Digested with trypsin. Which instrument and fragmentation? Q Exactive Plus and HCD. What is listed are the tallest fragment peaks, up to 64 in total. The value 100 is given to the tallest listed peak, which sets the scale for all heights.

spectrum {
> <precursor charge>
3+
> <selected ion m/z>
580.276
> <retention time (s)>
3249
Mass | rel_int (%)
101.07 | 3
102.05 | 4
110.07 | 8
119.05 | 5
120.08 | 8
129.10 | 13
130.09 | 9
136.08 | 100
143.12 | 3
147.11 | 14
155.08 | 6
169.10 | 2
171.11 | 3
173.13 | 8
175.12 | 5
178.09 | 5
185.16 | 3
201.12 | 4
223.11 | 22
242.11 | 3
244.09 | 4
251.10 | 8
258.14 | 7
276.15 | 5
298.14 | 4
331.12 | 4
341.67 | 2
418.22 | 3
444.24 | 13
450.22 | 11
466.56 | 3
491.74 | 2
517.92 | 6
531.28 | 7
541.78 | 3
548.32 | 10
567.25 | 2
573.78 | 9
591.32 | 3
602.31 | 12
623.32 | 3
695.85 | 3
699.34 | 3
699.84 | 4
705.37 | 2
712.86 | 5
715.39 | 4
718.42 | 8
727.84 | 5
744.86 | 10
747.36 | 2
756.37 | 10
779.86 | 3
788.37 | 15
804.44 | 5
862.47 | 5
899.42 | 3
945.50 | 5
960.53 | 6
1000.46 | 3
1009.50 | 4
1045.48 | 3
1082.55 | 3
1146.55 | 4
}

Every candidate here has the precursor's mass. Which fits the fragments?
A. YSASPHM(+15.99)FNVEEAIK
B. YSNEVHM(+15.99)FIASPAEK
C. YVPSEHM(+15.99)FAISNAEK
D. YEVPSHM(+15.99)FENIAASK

B, i.e. YSNEVHM(+15.99)FIASPAEK. The b and y ion matches total 4 for A, 14 for B, 3 for C and 2 for D.

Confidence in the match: almost certain
Annotation:
147.11,y1
276.15,y2
444.24,y4
531.28,y5
602.31,y6
715.39,y7
862.47,y8
1009.50,y9
1146.55,y10
573.78,y10(2+)
623.32,y11(2+)
744.86,y13(2+)
788.37,y14(2+)
251.10,b2
129.10,y1-18
130.09,y1-17
258.14,y2-18
945.50,y9-64
756.37,y14-64(2+)
779.86,y14-17(2+)
223.11,a2
169.10,PA internal
244.09,NE internal
298.14,PAE internal
331.12,SNE internal
102.05,imm(E)
110.07,imm(H)
120.08,imm(F)
136.08,imm(Y)